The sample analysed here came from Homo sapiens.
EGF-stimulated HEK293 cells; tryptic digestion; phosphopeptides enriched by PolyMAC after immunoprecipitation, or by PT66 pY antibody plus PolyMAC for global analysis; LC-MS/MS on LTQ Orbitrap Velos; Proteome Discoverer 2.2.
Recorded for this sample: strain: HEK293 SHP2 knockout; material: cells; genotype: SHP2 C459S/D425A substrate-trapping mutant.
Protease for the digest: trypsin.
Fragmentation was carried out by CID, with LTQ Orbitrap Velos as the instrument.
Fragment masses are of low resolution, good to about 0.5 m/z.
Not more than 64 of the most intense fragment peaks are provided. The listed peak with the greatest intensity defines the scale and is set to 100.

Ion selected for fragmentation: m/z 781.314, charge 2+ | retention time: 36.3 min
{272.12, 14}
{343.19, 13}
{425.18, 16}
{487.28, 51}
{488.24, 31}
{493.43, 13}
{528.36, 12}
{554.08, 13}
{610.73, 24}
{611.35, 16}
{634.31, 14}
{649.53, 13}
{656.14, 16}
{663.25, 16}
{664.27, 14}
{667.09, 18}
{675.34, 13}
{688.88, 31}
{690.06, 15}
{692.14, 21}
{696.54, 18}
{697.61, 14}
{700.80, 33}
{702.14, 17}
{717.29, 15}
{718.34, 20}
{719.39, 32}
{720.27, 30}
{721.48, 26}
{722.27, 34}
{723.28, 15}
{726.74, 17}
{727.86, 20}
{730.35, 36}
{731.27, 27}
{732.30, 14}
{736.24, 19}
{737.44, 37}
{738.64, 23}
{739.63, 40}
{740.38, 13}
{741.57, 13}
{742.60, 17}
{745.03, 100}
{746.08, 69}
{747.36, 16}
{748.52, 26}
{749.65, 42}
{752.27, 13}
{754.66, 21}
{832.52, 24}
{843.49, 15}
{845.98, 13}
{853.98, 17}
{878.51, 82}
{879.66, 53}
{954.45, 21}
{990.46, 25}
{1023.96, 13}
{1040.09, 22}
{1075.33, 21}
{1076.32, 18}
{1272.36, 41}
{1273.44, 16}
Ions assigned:
| m/z | ion |
|---|---|
| 487.28 | y5 |
| 730.35 | y6 |
| 719.39 | b6 |
| 990.46 | y8 |
| 832.52 | b7 |
| 1075.33 | b8 |
| 1076.32 | b8 13C |
| 425.18 | b4-H2O |
| 843.49 | y7 |
| 272.12 | y2 |
| 343.19 | y3 |
| 675.34 | y11²⁺ |
Matches:
1. [Gln->pyro-Glu]-QTETEM[Oxidation]LY[Phospho]GSAPR (secure, 99%)
Molecular formula: C62H97N16O27PS
Backbone bonds with an ion: 7 of 12
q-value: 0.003
Source protein: Protein regulator of cytokinesis 1 (PRC1, O43663)
Organism: Homo sapiens
Order not fixed by the main ion series: Q1-T2, E3-E5, G9-S10, P12-R13